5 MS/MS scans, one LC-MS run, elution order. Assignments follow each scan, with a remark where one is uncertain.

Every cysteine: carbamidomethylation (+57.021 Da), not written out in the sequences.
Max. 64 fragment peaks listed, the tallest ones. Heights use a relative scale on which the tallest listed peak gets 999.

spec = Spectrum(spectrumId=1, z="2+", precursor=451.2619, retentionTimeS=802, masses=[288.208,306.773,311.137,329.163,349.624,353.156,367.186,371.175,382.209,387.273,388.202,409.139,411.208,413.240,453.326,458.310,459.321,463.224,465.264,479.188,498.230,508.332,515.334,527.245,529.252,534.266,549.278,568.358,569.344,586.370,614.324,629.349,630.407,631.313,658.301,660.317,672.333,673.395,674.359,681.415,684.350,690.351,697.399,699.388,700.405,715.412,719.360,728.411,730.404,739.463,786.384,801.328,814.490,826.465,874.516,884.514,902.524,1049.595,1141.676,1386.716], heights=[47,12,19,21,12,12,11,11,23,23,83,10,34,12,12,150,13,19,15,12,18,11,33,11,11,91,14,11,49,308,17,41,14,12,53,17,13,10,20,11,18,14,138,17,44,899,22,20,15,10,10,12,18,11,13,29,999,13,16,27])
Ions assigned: 288.208 is y2 | 387.273 is y3 | 458.310 is y4 | 569.344 is y5-NH3 | 586.370 is y5 | 614.324 is b6 | 697.399 is y6-H2O | 715.412 is y6 | 814.490 is y7
Sequence: SVEQAVLR (prob. 98%)

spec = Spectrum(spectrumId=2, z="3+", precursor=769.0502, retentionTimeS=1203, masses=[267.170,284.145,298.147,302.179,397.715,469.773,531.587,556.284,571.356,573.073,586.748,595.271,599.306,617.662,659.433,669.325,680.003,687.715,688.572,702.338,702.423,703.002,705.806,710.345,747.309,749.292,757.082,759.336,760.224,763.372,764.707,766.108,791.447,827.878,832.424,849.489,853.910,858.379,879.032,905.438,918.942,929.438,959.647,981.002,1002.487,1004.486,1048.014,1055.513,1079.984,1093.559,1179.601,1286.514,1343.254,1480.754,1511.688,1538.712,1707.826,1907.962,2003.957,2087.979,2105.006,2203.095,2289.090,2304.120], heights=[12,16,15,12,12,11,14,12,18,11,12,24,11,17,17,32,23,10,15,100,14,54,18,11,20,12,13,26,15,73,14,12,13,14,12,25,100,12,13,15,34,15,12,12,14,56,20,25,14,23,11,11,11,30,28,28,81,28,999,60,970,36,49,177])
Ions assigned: no ion series assigned
Sequence: no confident match

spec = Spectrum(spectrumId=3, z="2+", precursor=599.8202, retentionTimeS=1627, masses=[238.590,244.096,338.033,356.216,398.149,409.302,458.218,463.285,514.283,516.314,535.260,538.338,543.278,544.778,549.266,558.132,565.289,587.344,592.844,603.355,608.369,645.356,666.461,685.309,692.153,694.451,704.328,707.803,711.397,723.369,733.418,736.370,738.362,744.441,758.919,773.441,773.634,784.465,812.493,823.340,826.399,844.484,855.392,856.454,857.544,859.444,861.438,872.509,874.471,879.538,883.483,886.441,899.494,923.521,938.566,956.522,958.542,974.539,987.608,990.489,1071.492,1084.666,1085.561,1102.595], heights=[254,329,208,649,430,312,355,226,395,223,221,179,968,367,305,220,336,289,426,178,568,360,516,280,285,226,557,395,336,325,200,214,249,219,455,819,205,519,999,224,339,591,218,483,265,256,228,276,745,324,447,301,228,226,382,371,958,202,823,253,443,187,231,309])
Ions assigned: no ion series assigned
Sequence: not identified

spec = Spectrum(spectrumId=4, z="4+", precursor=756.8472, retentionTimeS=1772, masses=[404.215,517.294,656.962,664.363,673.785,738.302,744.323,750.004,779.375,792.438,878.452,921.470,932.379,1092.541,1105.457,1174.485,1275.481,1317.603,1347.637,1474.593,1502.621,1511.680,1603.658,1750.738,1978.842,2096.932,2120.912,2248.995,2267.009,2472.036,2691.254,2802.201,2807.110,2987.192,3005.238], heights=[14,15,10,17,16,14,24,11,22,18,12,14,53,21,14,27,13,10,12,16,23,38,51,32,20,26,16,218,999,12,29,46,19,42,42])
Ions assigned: no ion series assigned
Sequence: not identified

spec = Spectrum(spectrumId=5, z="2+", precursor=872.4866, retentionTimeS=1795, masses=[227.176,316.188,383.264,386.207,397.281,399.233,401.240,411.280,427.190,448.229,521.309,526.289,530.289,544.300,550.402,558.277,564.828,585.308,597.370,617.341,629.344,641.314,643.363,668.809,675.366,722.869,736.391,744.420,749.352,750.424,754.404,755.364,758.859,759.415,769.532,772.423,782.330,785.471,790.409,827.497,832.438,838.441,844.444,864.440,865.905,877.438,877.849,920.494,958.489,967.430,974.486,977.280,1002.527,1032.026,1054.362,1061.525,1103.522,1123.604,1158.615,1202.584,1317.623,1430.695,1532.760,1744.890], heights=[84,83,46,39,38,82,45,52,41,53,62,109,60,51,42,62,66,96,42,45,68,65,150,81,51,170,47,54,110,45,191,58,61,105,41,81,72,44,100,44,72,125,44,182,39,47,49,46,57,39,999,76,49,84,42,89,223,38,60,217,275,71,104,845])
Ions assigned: no ion series assigned
Sequence: no reliable match
Part of the spectrum fits: TITLDVEPSDSIDNVK, charge 2, m/z 873.45; its peaks: 316.188 is b3 | 544.300 is b5 | 643.363 is b6 | 675.366 is y6 | 1103.522 is y10 | 1202.584 is y11 | 1317.623 is y12 | 1430.695 is y13

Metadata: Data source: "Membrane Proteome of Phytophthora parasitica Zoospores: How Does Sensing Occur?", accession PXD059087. This one is from Phytophthora nicotianae. The study asks which membrane proteins of Phytophthora parasitica zoospores could mediate environmental sensing, and whether they are polarized between flagella and cell body. Flagella and cell bodies were separated by vortexing, enriched for membrane proteins, gel-fractionated into bands and analysed by label-free LC-MS/MS in four biological replicates per fraction. Sample details: material: zoospore flagella membrane fraction; time: zoospore stage; medium: V8 liquid medium, then 2% water agar for 7 days, zoospores released in water; extract: membrane-enriched (Mem-PER), SDS-PAGE gel band in-gel tryptic digest. Protease for the digest: trypsin. Acquisition instrument: timsTOF Pro.